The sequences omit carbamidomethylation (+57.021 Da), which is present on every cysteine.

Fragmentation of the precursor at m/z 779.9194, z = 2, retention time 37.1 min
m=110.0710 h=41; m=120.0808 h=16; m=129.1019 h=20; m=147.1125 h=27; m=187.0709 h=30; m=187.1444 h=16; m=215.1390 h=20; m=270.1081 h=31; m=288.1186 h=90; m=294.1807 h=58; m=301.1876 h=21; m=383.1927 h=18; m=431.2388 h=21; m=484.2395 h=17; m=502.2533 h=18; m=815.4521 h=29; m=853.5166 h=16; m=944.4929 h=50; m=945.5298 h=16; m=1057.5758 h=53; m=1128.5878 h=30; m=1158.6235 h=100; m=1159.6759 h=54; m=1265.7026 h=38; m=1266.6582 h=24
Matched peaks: 147.1125: y1, 294.1807: y2, 431.2388: y3, 815.4521: y6, 944.4929: y7, 1057.5758: y8, 1158.6235: y9, 187.0709: b2, 288.1186: b3, 502.2533: b5, 1128.5878: b10, 129.1019: y1-H2O, 270.1081: b3-H2O, 383.1927: b4-H2O, 484.2395: b5-H2O, 187.1444: internal TL-CO, 215.1390: internal TL, 110.0710: Imm-H, 120.0808: Imm-F
Leading candidate: ADTLTLEERVHFK
Match confidence: 99%
Also possible: none found
PTMs: none
Elemental formula: C69H111N19O22
Mass error: +5.9 ppm
From protein: Septin-9 (SEPTIN9, Q9UHD8)
Protein positions: 446-458
Taxon: Homo sapiens
Observed mass: 1557.824 Da
Order taken from the database: A1-D2, E8-V10

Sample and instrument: Sample: Homo sapiens. The protease used was trypsin. Note that fragmentation was by HCD.